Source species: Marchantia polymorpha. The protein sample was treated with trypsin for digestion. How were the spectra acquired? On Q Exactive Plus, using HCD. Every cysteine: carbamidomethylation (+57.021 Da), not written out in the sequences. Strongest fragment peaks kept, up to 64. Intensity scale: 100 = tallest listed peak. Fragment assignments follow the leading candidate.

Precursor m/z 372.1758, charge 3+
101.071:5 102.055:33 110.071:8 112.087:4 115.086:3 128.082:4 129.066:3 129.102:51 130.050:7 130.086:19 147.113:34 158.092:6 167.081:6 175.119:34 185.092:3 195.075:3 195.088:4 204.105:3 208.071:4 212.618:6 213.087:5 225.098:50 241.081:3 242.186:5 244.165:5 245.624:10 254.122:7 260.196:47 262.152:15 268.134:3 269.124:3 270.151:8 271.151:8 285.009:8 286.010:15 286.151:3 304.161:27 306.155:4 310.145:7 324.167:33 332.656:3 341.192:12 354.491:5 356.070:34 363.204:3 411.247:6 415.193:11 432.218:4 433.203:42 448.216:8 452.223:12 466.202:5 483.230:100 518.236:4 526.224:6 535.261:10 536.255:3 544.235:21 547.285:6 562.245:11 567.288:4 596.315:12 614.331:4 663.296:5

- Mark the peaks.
  101.071 is immonium Q; 102.055 is immonium E; 110.071 is immonium H; 112.087 is immonium R-NH3; 158.092 is y1-NH3; 175.119 is y1; 225.098 is b2; 268.134 is b5-H2O^2; 286.151 is y2-H2O; 304.161 is y2; 306.155 is b3-H2O; 324.167 is b3; 332.656 is b6-H2O^2; 415.193 is y3-H2O; 433.203 is y3; 452.223 is b4; 535.261 is b5-H2O; 544.235 is y4-H2O; 562.245 is y4; 663.296 is y5

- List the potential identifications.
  {"SHVQTEQ(deam)ER": "high"}